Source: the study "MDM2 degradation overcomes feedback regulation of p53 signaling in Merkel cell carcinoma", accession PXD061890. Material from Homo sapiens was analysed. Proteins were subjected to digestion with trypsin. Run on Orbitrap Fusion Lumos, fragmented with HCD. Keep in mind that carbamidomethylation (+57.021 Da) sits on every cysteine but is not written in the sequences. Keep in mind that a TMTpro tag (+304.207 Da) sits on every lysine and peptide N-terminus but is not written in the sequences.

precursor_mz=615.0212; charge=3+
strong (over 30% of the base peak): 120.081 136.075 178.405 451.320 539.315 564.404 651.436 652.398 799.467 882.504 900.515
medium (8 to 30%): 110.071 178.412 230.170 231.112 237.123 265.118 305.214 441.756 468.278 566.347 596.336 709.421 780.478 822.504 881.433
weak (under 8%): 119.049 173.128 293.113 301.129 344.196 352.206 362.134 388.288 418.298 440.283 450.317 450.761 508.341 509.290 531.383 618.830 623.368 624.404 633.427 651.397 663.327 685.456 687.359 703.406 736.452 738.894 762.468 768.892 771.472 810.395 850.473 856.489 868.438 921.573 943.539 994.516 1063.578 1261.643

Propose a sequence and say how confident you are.
YALFTYESLK (99%)

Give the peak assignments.
451.320	y1
564.404	y2
651.436	y3
780.478	y4
943.539	y5
596.336	y7++
468.278	b1
539.315	b2
652.398	b3
799.467	b4
900.515	b5
1063.578	b6
633.427	y3-H2O
762.468	y4-H2O
882.504	b5-H2O
1261.643	b8-H2O
440.283	a1
624.404	a3
771.472	a4
237.123	TY-CO internal
265.118	TY internal
293.113	YE internal
120.081	imm. F
136.075	imm. Y
305.214	tag ion

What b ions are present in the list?
b1, b2, b3, b4, b5 and b6.

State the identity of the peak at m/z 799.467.
m/z 799.467, ion b4, the first 4 residues (YALF), charge 1+.

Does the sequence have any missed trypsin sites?
No site was missed.